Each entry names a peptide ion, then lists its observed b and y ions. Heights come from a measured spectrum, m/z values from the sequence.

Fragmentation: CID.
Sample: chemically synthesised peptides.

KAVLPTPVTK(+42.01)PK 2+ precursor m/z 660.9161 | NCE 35
```text
1192.730	8 <y11>
1174.719	2 <b11>
1121.693	9 <y10>
1077.667	9 <b10>
1022.624	15 <y9>
909.540	100 <y8>
907.561	1 <b9>
812.488	3 <y7>
806.513	1 <b8>
711.440	8 <y6>
707.445	1 <b7>
614.387	1 <y5>
610.392	4 <b6>
596.869	1 <y11++>
587.863	2 <b11++>
515.319	2 <y4>
511.816	3 <y9++>
509.345	2 <b5>
455.274	4 <y8++>
414.271	2 <y3>
412.292	34 <b4>
356.224	1 <y6++>
299.208	4 <b3>
244.166	2 <y2>
200.139	2 <b2>
```

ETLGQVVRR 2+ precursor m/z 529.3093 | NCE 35
```text
883.500	25 <b8>
827.521	2 <y7>
714.437	6 <y6>
657.415	1 <y5>
628.330	1 <b6>
464.788	100 <y8++>
430.288	5 <y3>
414.264	19 <y7++>
401.203	1 <b4>
357.722	8 <y6++>
331.220	2 <y2>
329.211	2 <y5++>
231.098	3 <b2>
175.119	19 <y1>
```

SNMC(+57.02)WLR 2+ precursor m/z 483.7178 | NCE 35
```text
792.317	13 <b6>
765.353	71 <y5>
679.233	13 <b5>
634.313	84 <y4>
493.153	6 <b4>
474.282	100 <y3>
440.202	10 <y6++>
383.180	29 <y5++>
333.123	23 <b3>
288.203	48 <y2>
202.082	35 <b2>
175.119	19 <y1>
```

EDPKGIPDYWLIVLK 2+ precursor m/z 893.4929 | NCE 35
```text
1427.721	3 <b12>
1316.761	21 <y11>
1259.740	3 <y10>
1146.656	83 <y9>
934.576	6 <y7>
852.410	3 <b8>
828.972	3 <y14++>
771.513	100 <y6>
714.364	3 <b12++>
657.822	2 <b11++>
640.330	16 <b6>
527.246	2 <b5>
359.265	3 <y3>
```

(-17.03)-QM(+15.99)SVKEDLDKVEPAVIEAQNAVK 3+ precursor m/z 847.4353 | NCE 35
```text
1401.657	18 <b12>
1367.753	5 <y13>
1272.614	6 <b11>
1268.684	21 <y12>
1197.597	9 <b22++>
1173.546	12 <b10>
1148.062	2 <b21++>
1141.616	21 <y21++>
1139.642	100 <y11>
1112.544	2 <b20++>
1055.522	5 <b19++>
1048.565	10 <y19++>
1045.451	22 <b9>
1042.589	9 <y10>
991.493	2 <b18++>
984.518	9 <y18++>
971.552	21 <y9>
955.974	8 <b17++>
930.424	7 <b8>
919.997	7 <y17++>
891.453	11 <b16++>
872.484	50 <y8>
862.483	5 <y16++>
834.911	14 <b15++>
817.340	14 <b7>
805.941	4 <y15++>
785.377	10 <b14++>
759.400	33 <y7>
749.858	6 <b13++>
748.428	12 <y14++>
702.313	14 <b6>
701.332	43 <b12++>
684.380	3 <y13++>
636.811	12 <b11++>
634.846	1 <y12++>
630.357	18 <y6>
587.276	2 <b10++>
573.270	2 <b5>
570.325	32 <y11++>
559.320	5 <y5>
486.280	3 <y9++>
445.175	5 <b4>
431.261	3 <y4>
351.660	3 <b6++>
346.107	5 <b3>
259.075	3 <b2>
```

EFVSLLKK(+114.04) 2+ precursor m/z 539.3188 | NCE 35
```text
817.482	6 <b7>
801.519	26 <y6>
702.451	82 <y5>
689.387	10 <b6>
615.419	28 <y4>
576.303	13 <b5>
502.335	100 <y3>
474.797	73 <y7++>
463.219	5 <b4>
409.245	4 <b7++>
401.263	13 <y6++>
389.251	42 <y2>
376.187	9 <b3>
351.729	2 <y5++>
277.118	19 <b2>
261.156	30 <y1>
```

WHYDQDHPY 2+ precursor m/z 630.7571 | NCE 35
```text
1074.427	3 <y8>
982.380	38 <b7>
937.369	100 <y7>
845.321	8 <b6>
774.305	18 <y6>
730.294	2 <b5>
659.278	14 <y5>
602.236	10 <b4>
540.220	3 <b8++>
537.717	52 <y8++>
531.220	4 <y4>
491.694	6 <b7++>
487.209	14 <b3>
469.188	2 <y7++>
416.193	5 <y3>
324.146	63 <b2>
279.134	41 <y2>
```

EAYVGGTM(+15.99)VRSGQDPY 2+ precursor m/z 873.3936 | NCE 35
```text
1467.653	72 <b14>
1382.637	15 <y13>
1352.626	25 <b13>
1283.568	100 <y12>
1226.547	32 <y11>
1224.568	7 <b12>
1169.526	13 <y10>
1167.546	9 <b11>
1080.514	30 <b10>
1068.478	22 <y9>
924.413	18 <b9>
921.442	34 <y8>
825.345	14 <b8>
822.374	71 <y7>
808.872	6 <y15++>
782.857	63 <b15++>
773.354	68 <y14++>
734.330	20 <b14++>
691.822	53 <y13++>
678.309	4 <b7>
676.817	4 <b13++>
666.273	23 <y6>
642.288	16 <y12++>
613.777	1 <y11++>
579.241	4 <y5>
577.262	3 <b6>
522.219	2 <y4>
520.240	4 <b5>
463.219	8 <b4>
394.161	17 <y3>
364.150	11 <b3>
279.134	38 <y2>
```

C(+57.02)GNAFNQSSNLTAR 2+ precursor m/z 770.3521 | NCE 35
```text
1365.585	7 <b13>
1322.645	2 <y12>
1294.548	7 <b12>
1208.602	26 <y11>
1193.500	20 <b11>
1137.565	64 <y10>
1080.416	6 <b10>
990.496	100 <y9>
966.373	3 <b9>
879.341	7 <b8>
876.453	44 <y8>
792.309	10 <b7>
748.395	78 <y7>
690.337	2 <y13++>
664.251	10 <b6>
661.826	4 <y12++>
661.363	46 <y6>
604.805	2 <y11++>
574.331	15 <y5>
550.208	18 <b5>
460.288	13 <y4>
403.139	20 <b4>
347.204	30 <y3>
332.102	12 <b3>
246.156	8 <y2>
```

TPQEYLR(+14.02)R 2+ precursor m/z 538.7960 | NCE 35
```text
902.473	94 <b7>
878.484	8 <y6>
750.426	21 <y5>
732.356	14 <b6>
621.383	74 <y4>
619.272	9 <b5>
488.272	100 <y7++>
458.320	22 <y3>
456.209	39 <b4>
451.740	12 <b7++>
439.746	72 <y6++>
375.716	26 <y5++>
345.236	9 <y2>
327.166	8 <b3>
311.195	17 <y4++>
199.108	7 <b2>
175.119	57 <y1>
```

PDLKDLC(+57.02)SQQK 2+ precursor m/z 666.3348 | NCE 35
```text
1185.557	6 <b10>
1119.583	5 <y9>
1057.498	5 <b9>
1006.499	11 <y8>
929.440	2 <b8>
878.404	41 <y7>
842.408	5 <b7>
763.377	18 <y6>
682.377	5 <b6>
650.293	13 <y5>
617.808	8 <y10++>
593.282	12 <b10++>
569.293	6 <b5>
560.295	100 <y9++>
529.253	1 <b9++>
503.753	7 <y8++>
490.262	8 <y4>
454.266	5 <b4>
326.171	7 <b3>
275.171	1 <y2>
213.087	6 <b2>
```